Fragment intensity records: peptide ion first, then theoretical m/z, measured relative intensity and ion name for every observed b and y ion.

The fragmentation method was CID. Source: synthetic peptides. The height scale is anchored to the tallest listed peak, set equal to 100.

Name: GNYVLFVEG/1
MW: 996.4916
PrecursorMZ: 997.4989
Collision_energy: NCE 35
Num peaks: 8
335.14 2 b3
434.20 4 b4
547.29 12 b5
564.30 11 y5
663.37 4 y6
694.36 42 b6
793.42 68 b7
922.47 100 b8

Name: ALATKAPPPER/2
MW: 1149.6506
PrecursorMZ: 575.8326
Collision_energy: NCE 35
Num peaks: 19
175.12 2 y1
185.13 3 b2
256.17 2 b3
357.21 11 b4
397.73 2 y7++
401.21 2 y3
448.25 6 y8++
483.77 9 y9++
485.31 13 b5
498.27 4 y4
540.31 1 y10++
556.35 44 b6
595.32 100 y5
653.40 2 b7
666.36 57 y6
794.45 9 y7
895.50 3 y8
966.54 2 y9
976.55 4 b10

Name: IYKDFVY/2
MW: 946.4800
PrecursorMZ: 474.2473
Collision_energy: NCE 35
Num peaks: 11
182.08 47 y1
277.15 20 b2
281.15 3 y2
383.71 11 b6++
417.71 5 y6++
428.22 2 y3
520.28 2 b4
667.34 5 b5
671.34 76 y5
766.41 100 b6
834.40 20 y6

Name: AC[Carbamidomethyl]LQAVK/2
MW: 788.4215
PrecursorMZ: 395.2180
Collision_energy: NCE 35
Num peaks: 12
147.11 10 y1
232.08 39 b2
246.18 5 y2
317.22 10 y3
345.16 7 b3
359.70 27 y6++
445.28 21 y4
473.22 3 b4
544.25 4 b5
558.36 100 y5
643.32 17 b6
718.39 4 y6

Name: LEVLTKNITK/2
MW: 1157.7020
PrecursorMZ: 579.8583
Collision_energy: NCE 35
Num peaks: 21
243.13 35 b2
248.16 6 y2
342.20 18 b3
352.72 3 y6++
361.24 2 y3
409.26 5 y7++
455.29 4 b4
458.79 100 y8++
475.29 14 y4
506.81 2 b9++
523.32 12 y9++
556.33 4 b5
603.38 14 y5
684.43 1 b6
704.43 43 y6
798.47 3 b7
817.51 37 y7
911.56 7 b8
916.58 29 y8
1012.60 8 b9
1045.63 2 y9

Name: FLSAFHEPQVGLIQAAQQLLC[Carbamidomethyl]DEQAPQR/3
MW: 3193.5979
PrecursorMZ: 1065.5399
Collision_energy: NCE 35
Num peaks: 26
400.23 22 y3
471.27 11 y4
599.33 4 y5
728.37 3 y6
819.94 2 b15++
832.40 1 b7
843.40 7 y7
919.48 3 b17++
983.51 7 b18++
1003.43 14 y8
1040.05 12 b19++
1096.60 8 b20++
1116.51 9 y9
1156.58 2 b10
1176.61 3 b21++
1229.59 5 y10
1234.13 3 b22++
1298.65 9 b23++
1326.68 2 b12
1357.65 2 y11
1362.68 33 b24++
1398.19 100 b25++
1439.77 3 b13
1485.71 2 y12
1510.75 5 b27++
1556.75 1 y13

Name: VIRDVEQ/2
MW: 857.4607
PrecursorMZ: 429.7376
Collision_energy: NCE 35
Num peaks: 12
147.08 32 y1
213.16 13 b2
276.12 7 y2
356.70 6 b6++
369.26 6 b3
380.20 2 y6++
484.29 3 b4
490.21 3 y4
583.36 22 b5
646.32 38 y5
712.40 100 b6
759.40 2 y6

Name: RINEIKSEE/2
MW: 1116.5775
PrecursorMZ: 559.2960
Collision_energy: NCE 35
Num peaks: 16
270.19 1 b2
277.10 3 y2
364.14 14 y3
377.73 1 b6++
384.24 4 b3
421.25 12 b7++
424.70 10 y7++
485.77 51 b8++
492.23 25 y4
513.28 44 b4
605.31 18 y5
626.36 70 b5
734.36 3 y6
754.46 100 b6
841.49 12 b7
961.48 1 y8